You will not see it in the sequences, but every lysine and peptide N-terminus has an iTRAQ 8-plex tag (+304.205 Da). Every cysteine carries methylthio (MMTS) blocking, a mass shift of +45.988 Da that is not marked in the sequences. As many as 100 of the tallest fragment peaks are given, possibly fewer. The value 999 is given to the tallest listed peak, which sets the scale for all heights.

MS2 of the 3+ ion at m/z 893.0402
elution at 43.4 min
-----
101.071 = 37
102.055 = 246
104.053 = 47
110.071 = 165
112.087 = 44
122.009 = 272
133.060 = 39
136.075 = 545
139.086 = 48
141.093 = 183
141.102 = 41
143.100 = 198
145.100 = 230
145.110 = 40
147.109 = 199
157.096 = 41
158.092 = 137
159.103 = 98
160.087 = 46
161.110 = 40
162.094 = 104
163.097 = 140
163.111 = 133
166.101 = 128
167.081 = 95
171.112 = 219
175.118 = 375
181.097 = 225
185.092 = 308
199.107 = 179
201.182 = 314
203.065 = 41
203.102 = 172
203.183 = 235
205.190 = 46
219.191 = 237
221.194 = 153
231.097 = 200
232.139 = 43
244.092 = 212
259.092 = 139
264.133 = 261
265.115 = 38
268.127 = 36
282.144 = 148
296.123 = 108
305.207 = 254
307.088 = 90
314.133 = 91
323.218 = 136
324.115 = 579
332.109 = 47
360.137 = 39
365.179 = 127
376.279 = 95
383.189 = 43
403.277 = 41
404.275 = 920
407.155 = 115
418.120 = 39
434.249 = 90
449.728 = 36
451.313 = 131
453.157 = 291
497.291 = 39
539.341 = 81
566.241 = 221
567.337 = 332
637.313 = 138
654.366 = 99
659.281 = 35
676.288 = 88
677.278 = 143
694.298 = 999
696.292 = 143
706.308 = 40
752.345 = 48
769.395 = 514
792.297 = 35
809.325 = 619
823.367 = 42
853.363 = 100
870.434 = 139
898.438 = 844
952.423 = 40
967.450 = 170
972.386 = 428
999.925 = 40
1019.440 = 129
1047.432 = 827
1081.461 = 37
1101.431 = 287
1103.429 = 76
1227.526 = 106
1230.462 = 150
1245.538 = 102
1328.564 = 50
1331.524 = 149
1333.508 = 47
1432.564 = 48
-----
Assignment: VYSDECPTTTEEYDQIECR (confident)
Modified residues: only the fixed ones; Molecular formula: C103[13C]7H169N26[15N]O42S4; Monoisotopic mass: 2676.1006 Da; Error: -0.7 ppm; Bond coverage: 17 of 18; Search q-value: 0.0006; Measured neutral mass: 2676.099 Da; Order taken from the database: P7-T8
Identified fragments: 694.298 y5; 404.275 b1; 898.438 b5; 1047.432 b6; 809.325 y6; 324.115 y2; 136.075 imm Y; 769.395 b4; 972.386 y7; 175.118 y1; 567.337 b2; 185.092 internal-TT-H2O; 453.157 y3; 1101.431 y8; 102.055 imm E; 181.097 internal-PT-H2O; 566.241 y4; 171.112 internal-PT-CO; 244.092 internal-DQ; 231.097 internal-TE; 199.107 internal-PT; 203.102 internal-TT; 1230.462 y9; 1331.524 y10; 677.278 y5-NH3; 259.092 internal-EE; 158.092 y1-NH3; 1019.440 a6; 407.155 internal-YDQ; 1227.526 b8-H2O; 1245.538 b8; 654.366 b3; 376.279 a1; 307.088 y2-NH3; 676.288 y5-H2O; 539.341 a2; 1328.564 b9-H2O; 1432.564 y11; 332.109 internal-SDE; 112.087 imm R-NH3; 203.065 internal-SD; 360.137 internal-TEE; 101.071 imm Q; 792.297 y6-NH3; 659.281 internal-PTTTEE

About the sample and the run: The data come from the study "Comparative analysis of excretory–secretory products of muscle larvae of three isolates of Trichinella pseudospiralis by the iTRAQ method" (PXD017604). The biological source of the sample is Trichinella pseudospiralis. Protease used: trypsin. The experiment used Q Exactive as its mass spectrometer.